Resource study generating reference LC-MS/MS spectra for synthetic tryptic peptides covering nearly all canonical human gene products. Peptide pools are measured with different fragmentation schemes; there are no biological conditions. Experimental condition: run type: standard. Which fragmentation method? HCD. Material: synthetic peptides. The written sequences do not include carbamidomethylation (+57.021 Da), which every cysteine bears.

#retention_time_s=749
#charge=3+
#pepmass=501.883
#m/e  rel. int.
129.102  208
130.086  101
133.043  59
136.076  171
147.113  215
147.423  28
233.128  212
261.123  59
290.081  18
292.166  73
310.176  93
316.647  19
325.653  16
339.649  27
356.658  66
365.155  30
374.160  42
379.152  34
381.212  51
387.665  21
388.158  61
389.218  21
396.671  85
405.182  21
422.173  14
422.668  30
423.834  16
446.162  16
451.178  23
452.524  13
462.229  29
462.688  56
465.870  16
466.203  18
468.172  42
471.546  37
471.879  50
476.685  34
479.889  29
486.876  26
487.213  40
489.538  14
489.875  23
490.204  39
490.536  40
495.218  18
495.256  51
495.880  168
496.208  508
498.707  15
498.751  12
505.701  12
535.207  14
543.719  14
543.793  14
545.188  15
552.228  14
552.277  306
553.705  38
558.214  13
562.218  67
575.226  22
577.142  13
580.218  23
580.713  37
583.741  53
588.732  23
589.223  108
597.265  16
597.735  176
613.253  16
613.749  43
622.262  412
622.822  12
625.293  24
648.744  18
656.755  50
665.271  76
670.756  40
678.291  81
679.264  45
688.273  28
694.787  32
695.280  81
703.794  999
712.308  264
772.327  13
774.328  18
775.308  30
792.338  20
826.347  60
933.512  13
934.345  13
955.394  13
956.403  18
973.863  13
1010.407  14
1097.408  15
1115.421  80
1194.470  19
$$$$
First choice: PYKCENCGNAYK
Confidence: 0.99
Chemical formula: C63H94N18O21S2
Backbone bonds with an ion: 11 of 11
Stretches of unproven order: none
Fragment ions: 129.102 y1-H2O, 130.086 y1-NH3, 133.043 Imm-C(cam), 136.076 Imm-Y, 147.113 y1, 233.128 a2, 261.123 b2, 290.081 int. CE, 292.166 y2-H2O, 310.176 y2, 339.649 b5 2+, 356.658 y6 2+, 381.212 y3, 387.665 b6-H2O 2+, 388.158 b6-NH3 2+, 389.218 b3, 396.671 b6 2+, 468.172 b7-NH3 2+, 476.685 b7 2+, 495.256 y4, 495.880 p-H2O 3+, 496.208 p-NH3 3+, 552.277 y5, 553.705 b9-NH3 2+, 558.214 y9 2+, 562.218 b9 2+, 588.732 b10-H2O 2+, 589.223 b10-NH3 2+, 597.735 b10 2+, 613.253 y10-H2O 2+, 613.749 y10-NH3 2+, 622.262 y10 2+, 670.756 b11-NH3 2+, 678.291 b5, 679.264 b11 2+, 694.787 y11-H2O 2+, 695.280 y6-NH3, 703.794 y11 2+, 712.308 y6, 774.328 b6-H2O, 775.308 b6-NH3, 792.338 b6, 826.347 y7, 934.345 b7-H2O, 955.394 y8, 1097.408 y9-H2O, 1115.421 y9, 1194.470 b10